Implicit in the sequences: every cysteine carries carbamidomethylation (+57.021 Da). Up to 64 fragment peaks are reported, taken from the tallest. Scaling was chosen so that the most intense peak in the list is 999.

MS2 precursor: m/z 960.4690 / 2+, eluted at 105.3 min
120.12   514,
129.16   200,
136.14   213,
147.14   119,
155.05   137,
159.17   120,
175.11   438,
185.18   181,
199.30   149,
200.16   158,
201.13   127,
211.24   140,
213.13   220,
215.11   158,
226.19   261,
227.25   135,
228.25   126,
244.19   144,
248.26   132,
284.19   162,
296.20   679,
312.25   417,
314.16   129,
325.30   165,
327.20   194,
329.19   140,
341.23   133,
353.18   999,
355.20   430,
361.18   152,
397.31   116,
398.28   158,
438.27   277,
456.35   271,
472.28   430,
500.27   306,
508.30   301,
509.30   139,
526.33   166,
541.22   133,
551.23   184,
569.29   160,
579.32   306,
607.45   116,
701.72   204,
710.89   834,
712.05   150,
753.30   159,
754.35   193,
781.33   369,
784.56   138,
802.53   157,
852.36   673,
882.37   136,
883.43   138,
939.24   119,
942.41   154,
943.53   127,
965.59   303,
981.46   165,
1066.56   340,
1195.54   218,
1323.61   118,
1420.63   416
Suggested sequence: (pyro)-QIAGFPGAETIASDAFWR
Confidence in the match: 99%
Modifications: cyclisation to pyroglutamate on the N-terminus | Chemical formula: C89H126N22O26 | Intensity explained: 51% | Bond coverage: 13 of 17 | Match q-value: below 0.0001 | Measured neutral mass: 1918.923 Da
Ions assigned: {"y1": 175.11, "y2": 361.18, "y3": 508.30, "y4": 579.32, "y6": 781.33, "y7": 852.36, "y8": 965.59, "y9": 1066.56, "y10": 1195.54, "y12": 1323.61, "y13": 1420.63, "y13²⁺": 710.89, "y14²⁺": 784.56, "b3": 296.20, "b4": 353.18, "b5": 500.27, "a5": 472.28, "a6": 569.29, "imm(F)": 120.12, "imm(W)": 159.17, "y3 iso1": 509.30}

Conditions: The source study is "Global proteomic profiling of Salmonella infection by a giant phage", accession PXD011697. The sample was obtained from Salmonella phage SPN3US. Sample conditions: material: cells; medium: M9CA medium with glucose. The digest was prepared with trypsin. Data were collected on Orbitrap Fusion Lumos. Fragment masses are of low resolution, good to about 0.5 m/z.